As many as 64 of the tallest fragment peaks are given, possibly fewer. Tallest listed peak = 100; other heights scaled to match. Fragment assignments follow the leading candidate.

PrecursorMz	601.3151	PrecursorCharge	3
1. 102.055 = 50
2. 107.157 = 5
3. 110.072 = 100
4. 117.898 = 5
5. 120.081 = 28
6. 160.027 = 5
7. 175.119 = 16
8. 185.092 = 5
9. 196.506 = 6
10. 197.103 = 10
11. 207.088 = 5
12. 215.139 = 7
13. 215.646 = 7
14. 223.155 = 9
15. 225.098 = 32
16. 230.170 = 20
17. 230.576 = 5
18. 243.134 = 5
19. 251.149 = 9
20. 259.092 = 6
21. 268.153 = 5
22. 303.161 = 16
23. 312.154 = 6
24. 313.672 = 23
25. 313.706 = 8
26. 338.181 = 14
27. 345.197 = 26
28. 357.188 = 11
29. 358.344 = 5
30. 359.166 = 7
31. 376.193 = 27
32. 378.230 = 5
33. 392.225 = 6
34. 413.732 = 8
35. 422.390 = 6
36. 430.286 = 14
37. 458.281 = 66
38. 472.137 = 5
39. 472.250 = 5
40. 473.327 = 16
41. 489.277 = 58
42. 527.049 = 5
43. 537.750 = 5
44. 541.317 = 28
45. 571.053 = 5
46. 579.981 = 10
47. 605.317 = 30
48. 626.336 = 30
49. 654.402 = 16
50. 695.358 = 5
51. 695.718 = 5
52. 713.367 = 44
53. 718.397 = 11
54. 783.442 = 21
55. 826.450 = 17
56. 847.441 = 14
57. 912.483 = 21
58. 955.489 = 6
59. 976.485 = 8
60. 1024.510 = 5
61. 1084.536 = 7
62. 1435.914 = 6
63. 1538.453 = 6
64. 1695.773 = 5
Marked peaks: imm. E (102.055), imm. H (110.072), y1 (175.119), SH-28 internal (197.103), SH-18 internal (207.088), LE-28 internal (215.139), HL-28 internal (223.155), SH internal (225.098), cleaved tag (230.170), LE internal (243.134), HL internal (251.149), EE internal (259.092), y5^2 (313.672), LSH internal (338.181), b1 (345.197), y6^2 (357.188), y3-17 (359.166), y3 (376.193), y7^2 (413.732), a2 (430.286), b2 (458.281), y4-17 (472.250), y4 (489.277), b3-64 (541.317), prec-64^3 (579.981), b3 (605.317), y5 (626.336), b4-64 (654.402), y6-18 (695.358), y6 (713.367), b4 (718.397), b5-64 (783.442), y7 (826.450), b5 (847.441), b6-64 (912.483), y8 (955.489), b6 (976.485), y9 (1084.536)
Ranked matches: {"(tmt)-DIM(ox)LEELSHLSNR": "99%"}
Modifications: a TMT 6/10/11-plex tag on the N-terminus and oxidation on M3
Theoretical neutral mass: 1800.9243 Da
Mass error: -0.5 ppm
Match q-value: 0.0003
From protein: Myozenin 2 (MYOZ2, A0A5F9C8L8)
Organism: Oryctolagus cuniculus
Residues whose order the peaks leave open: S11-N12

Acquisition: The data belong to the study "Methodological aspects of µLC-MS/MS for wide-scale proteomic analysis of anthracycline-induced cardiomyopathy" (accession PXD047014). This sample is of Oryctolagus cuniculus origin. Conditions of this sample: strain: New Zealand White; material: left ventricular myocardium; tmt channels: daunorubicin-treated and saline control, 3 animals each. Enzymatic digestion was performed using trypsin. Instrument used: Q Exactive. Fragmentation used: HCD.